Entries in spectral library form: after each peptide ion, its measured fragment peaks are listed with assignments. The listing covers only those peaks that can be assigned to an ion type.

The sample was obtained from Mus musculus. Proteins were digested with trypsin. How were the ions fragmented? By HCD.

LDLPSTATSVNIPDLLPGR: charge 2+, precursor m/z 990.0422
175.118 16 y_1
229.117 28 b_2
329.192 93 y_3
442.277 19 y_4
555.359 39 y_5
767.439 100 y_7
880.524 21 y_8
994.565 42 y_9
1093.633 18 y_10
1180.666 35 y_11
1281.713 41 y_12
1352.755 17 y_13
Estimated confidence: 0.99

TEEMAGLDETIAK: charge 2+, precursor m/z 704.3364
102.056 10 immonium E
129.102 21 y_1-H2O
147.113 13 y_1
203.103 90 a_2
213.087 13 b_2-H2O
218.150 19 y_2
231.098 100 b_2
259.093 10 int(EE)
331.234 10 y_3
342.130 10 b_3-H2O
360.140 56 b_3
432.282 13 y_4
561.325 13 y_5
676.351 19 y_6
846.457 41 y_8
917.494 33 y_9
1048.534 14 y_10
1177.579 11 y_11
Estimated confidence: 0.99

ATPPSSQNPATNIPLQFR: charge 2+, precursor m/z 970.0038
120.081 2 immonium F
175.119 5 y_1
185.092 2 int(PS)
216.098 3 int(SQ)
252.133 2 b_3-H2O
282.144 5 int(PPS)
322.187 3 y_2
369.176 2 int(PPSS)
450.244 2 y_3
497.234 5 int(PPSSQ)
611.276 9 int(PPSSQN)
643.354 2 y_5-NH3
660.381 24 y_5
773.467 3 y_6
783.361 2 b_8
835.438 4 y_15^2
835.937 4 y_15^2 13C
874.956 4 y_16-H2O^2
875.455 7 y_16-NH3^2
883.961 78 y_16^2
884.462 100 y_16^2 13C
887.507 4 y_7
988.554 4 y_8
1059.592 2 y_9
1156.645 22 y_10
1270.691 5 y_11
1485.777 2 y_13
1572.812 2 y_14
1669.861 3 y_15
Estimated confidence: 0.99

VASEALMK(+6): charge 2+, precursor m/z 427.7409
102.055 27 immonium E
104.053 15 immonium M
135.122 98 y_1-H2O
136.107 29 y_1-NH3
143.118 100 a_2
153.133 43 y_1
171.113 47 b_2
284.173 39 y_2
288.119 45 int(ASE)
397.257 15 y_3
401.203 20 int(SEAL)
468.296 21 y_4
684.369 59 y_6
755.406 51 y_7
Estimated confidence: 0.99

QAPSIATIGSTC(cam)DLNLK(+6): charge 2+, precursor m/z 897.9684
135.122 15 y_1-H2O
153.133 13 y_1
157.097 14 int(PS-CO)
167.081 21 int(PS-H2O)
172.108 30 a_2
182.092 28 b_2-H2O
185.092 32 int(PS)
200.103 25 b_2
266.216 11 y_2
280.165 28 int(PSI-H2O)
298.176 26 int(PSI)
367.160 13 b_4-NH3
369.212 29 int(APSI)
380.259 22 y_3
480.244 12 b_5-NH3
493.343 17 y_4
551.285 11 b_6-NH3
869.443 12 y_7
888.965 13 p-H2O^2
956.481 17 y_8
1013.501 100 y_9
1126.585 35 y_10
1227.636 40 y_11
1298.670 47 y_12
1595.841 13 y_15
Estimated confidence: 0.99